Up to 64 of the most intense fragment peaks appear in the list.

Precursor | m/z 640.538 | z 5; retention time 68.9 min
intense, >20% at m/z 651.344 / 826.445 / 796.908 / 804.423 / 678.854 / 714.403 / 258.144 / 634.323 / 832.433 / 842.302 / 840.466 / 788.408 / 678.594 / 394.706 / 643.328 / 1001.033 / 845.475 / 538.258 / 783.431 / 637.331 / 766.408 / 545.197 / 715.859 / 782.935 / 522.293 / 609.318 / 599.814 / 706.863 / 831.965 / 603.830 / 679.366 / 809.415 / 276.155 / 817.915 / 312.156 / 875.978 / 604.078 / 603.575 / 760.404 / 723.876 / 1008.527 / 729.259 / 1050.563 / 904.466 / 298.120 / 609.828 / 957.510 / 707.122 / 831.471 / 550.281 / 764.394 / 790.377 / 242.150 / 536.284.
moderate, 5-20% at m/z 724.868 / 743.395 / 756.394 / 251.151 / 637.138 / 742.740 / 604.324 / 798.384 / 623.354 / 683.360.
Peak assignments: 276.16: y2+ +EK, 714.40: y12++, 782.94: y13++ +H, 522.29: y13+++, 826.45: y14++ +S, 875.98: y15++ +V, 957.51: y16++ +Y, 1001.03: y17++ +S, 1050.56: y18++ +V, 804.42: y21+++ +PDV, 538.26: b5+, 651.34: b6+ +L, 788.41: b7+ +H, 394.71: b7++, 550.28: b10++ +PDV, 599.81: b11++ +V, 643.33: b12++ +S, 724.87: b13++ +Y, 817.92: b15++ +VS, 904.47: b24+++, 258.14: y2-H2O+, 634.32: b12-H2O++, 715.86: b13-H2O++, 623.35: a6+, 637.14: prec-NH3^5, 242.15: internal LQ, 251.15: internal LH, 312.16: internal PDV, 783.43: y13++ isotope
Hits:
* HGITELHPDVVSYVSHATQQRLQNLVEK 90%
Elemental formula: C140H224N42O44; Backbone bonds with an ion: 12 of 27; Source protein: TATA-box binding protein associated factor 4 (Taf4, E9QAP7); Protein's organism: Mus musculus

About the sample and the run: Organism: Mus musculus. Conditions of this sample: strain: NRAS-mutated mouse melanoma cells; material: cultured melanoma cells; medium: HAM F-12 with 10% fetal bovine serum; extract: anti-ARAF immunoprecipitation, on-bead tryptic digest. Cleavage enzyme: trypsin. Mass spectrometer: Q Exactive HF-X. Fragmentation method: HCD.